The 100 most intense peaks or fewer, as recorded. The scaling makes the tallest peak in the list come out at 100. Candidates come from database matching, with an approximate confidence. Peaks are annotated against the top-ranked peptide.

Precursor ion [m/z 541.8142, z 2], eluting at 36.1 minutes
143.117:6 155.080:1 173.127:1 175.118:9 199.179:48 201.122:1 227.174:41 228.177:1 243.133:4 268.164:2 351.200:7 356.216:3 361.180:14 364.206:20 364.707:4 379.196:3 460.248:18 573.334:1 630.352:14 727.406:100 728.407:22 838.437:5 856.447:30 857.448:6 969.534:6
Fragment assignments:
155.080: int PG
175.118: y1
199.179: a2
227.174: b2
228.177: b2 isotope
243.133: int LE
268.164: int PGI
356.216: b3
361.180: y3
364.206: y7++
364.707: y7++ isotope
460.248: y4
573.334: y5
630.352: y6
727.406: y7
728.407: y7 isotope
838.437: y8-H2O
856.447: y8
857.448: y8 isotope
969.534: y9
What it could be:
* ILEPGIVGER, probability 0.99
Modifications: none | Molecular formula: C48H83N13O15 | Theoretical neutral mass: 1081.6132 Da | Error: +0.6 ppm | Explained intensity: 95% | Backbone bonds with an ion: 8 of 9 | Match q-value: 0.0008 | Residues the ladder does not order: G8-E9

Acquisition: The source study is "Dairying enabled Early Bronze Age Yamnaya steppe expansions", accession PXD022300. Sample details: organism: Homo sapiens; material: dental calculus (ancient). Proteins were digested with trypsin. Source instrument: Q Exactive HF.